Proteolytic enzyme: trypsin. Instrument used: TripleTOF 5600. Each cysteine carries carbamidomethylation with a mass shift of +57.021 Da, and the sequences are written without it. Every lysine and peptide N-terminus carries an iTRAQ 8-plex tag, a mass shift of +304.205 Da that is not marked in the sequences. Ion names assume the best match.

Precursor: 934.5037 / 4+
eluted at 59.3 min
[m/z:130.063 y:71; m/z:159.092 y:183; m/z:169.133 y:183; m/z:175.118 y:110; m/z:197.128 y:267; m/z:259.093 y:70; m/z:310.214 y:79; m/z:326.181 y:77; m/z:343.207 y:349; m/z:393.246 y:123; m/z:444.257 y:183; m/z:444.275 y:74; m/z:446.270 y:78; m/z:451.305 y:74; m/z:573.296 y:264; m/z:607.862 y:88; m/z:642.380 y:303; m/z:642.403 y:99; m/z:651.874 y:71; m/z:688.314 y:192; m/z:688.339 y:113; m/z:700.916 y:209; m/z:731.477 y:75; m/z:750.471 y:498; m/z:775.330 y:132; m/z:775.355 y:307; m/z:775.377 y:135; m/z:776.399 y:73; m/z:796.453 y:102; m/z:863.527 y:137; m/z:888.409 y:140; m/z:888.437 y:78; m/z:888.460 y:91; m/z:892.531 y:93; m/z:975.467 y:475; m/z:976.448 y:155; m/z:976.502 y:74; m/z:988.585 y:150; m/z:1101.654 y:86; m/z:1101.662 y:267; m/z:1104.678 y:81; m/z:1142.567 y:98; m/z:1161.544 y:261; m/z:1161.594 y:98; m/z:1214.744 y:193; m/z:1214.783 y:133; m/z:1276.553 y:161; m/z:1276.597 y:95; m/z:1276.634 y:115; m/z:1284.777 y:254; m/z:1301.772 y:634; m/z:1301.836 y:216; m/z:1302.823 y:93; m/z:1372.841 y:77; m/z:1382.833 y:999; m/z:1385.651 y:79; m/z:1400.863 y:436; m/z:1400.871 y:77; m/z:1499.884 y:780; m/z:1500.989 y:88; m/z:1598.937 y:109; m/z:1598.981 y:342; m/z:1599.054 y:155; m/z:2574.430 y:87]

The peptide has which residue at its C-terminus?
Arginine [R].

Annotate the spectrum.
159.09: W immonium, 169.13: internal VP-CO, 175.12: y1, 197.13: internal VP, 326.18: y3-NH3, 343.21: y3, 444.26: y4, 446.27: b5++, 573.30: y5, 642.38: b9-H2O++, 688.31: y6, 750.47: b11++, 775.36: y7, 888.44: y8, 975.47: y9, 988.59: b6, 1101.66: b7, 1161.54: y10, 1214.74: b8, 1301.77: b9, 1382.83: b10-H2O, 1400.86: b10, 1598.98: b12, 2574.43: b21

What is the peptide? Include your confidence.
YRPAVPILSVVVPVLTTDSFDWSISDETPAR (confidence 99%)

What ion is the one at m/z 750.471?
The peak at m/z 750.471 is assigned to b11++, which represents the first 11 residues (YRPAVPILSVV), charge 2+.

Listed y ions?
y1, y3, y4, y5, y6, y7, y8, y9 and y10.